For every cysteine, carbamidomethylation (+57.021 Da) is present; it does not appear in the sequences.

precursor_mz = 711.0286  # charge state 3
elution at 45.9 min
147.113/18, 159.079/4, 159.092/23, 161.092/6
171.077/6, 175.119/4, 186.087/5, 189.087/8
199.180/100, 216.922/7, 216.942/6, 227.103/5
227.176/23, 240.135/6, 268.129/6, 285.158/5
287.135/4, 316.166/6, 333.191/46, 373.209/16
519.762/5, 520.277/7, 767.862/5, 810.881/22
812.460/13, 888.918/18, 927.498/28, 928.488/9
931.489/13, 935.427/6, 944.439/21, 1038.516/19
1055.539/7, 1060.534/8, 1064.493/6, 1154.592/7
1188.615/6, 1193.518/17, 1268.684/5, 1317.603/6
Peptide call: LIQGVSDTEQEKNEQVWK [90%]
PTMs: none | Formula: C92H147N25O33 | Error: +2.2 ppm | Bonds covered: 8 of 17 | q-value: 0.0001 | Taxon: Streptococcus mutans | Precursor neutral mass: 2130.064 Da
Fragment ions:
mz,ion
147.113,y1+
333.191,y2+
931.489,y7+
1060.534,y8+
1188.615,y9+
810.881,y13++
888.918,y15++
227.176,b2+
316.166,y2-NH3+
944.439,y16-NH3++
199.180,a2+
186.087,internal-QG
285.158,internal-QGV
159.092,immonium W

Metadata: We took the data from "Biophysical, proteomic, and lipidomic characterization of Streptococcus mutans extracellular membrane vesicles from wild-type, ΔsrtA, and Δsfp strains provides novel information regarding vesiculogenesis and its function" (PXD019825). In terms of species, the sample is from Streptococcus mutans serotype C. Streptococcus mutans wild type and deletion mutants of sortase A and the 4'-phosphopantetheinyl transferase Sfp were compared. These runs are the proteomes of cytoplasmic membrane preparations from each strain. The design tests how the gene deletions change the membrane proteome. Conditions of this sample: material: cytoplasmic membrane; medium: Terleckyj defined medium; genotype: srtA deletion. The digestion used trypsin. Acquisition instrument: Q Exactive HF.